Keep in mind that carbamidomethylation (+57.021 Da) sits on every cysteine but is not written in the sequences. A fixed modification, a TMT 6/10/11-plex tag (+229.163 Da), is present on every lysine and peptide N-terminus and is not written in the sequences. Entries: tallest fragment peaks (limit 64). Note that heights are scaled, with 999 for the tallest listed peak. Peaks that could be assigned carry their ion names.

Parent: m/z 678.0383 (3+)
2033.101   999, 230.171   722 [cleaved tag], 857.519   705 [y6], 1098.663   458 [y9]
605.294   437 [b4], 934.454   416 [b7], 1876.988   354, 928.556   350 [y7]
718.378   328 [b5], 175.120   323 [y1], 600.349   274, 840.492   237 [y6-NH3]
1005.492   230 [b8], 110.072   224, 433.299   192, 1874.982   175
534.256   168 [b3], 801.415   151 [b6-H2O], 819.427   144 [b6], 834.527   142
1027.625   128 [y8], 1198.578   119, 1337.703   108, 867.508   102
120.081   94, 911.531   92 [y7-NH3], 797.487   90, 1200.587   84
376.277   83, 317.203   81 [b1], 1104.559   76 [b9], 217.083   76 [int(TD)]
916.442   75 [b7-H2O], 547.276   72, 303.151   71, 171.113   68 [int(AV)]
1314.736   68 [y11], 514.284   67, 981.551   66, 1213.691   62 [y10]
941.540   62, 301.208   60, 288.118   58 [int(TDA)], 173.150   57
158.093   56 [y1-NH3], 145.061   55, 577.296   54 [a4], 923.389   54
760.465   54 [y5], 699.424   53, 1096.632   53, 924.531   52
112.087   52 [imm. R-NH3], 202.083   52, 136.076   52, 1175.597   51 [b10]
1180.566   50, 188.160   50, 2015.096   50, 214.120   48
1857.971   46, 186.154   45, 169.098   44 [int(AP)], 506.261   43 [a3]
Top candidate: SGCALTDAVAPGNKGR, confident
Modifications: only the fixed ones
Precursor error: -0.3 ppm
Source protein: Ribosome quality control complex subunit TCF25 (TCF25, Q9BQ70)
Observed mass: 2031.093 Da
Stretches of unproven order: G2-C3, G12-G15

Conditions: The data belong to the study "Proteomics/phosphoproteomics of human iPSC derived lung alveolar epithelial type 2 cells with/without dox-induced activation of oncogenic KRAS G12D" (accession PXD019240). The sample is from Homo sapiens. Sample details: strain: iPSC line with NKX2-1 GFP and SFTPC tdTomato reporters; material: iPSC-derived alveolar epithelial type 2 cells; genotype: doxycycline-inducible KRAS G12D in AAVS1; extract: whole proteome; tmt mix: doxycycline vs vehicle. Protein digestion was performed with trypsin. Spectra were acquired on Q Exactive HF-X. The peak lists were processed by MaxQuant, which moves fragments of known charge to their 1+ m/z.